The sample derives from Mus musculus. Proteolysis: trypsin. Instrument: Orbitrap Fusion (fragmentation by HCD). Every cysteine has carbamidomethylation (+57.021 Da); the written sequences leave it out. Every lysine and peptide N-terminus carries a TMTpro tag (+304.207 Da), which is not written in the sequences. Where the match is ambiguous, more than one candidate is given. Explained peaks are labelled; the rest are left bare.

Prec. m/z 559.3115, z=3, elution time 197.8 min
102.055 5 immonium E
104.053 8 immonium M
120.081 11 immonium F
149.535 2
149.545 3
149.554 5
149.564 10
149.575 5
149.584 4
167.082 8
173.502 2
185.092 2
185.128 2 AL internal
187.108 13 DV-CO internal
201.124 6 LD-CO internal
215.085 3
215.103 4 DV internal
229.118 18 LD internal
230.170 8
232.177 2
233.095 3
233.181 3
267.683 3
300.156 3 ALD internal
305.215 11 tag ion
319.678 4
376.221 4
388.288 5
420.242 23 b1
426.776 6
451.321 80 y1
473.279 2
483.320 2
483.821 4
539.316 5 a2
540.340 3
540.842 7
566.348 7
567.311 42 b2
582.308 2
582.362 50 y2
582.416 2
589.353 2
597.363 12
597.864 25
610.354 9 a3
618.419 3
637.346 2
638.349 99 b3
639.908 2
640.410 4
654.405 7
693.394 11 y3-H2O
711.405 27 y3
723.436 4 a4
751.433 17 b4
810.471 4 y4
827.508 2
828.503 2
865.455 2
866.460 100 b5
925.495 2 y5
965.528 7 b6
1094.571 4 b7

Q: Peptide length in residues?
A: 9 amino acid residues.

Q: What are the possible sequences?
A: DFALDVEMK (prob. 0.99)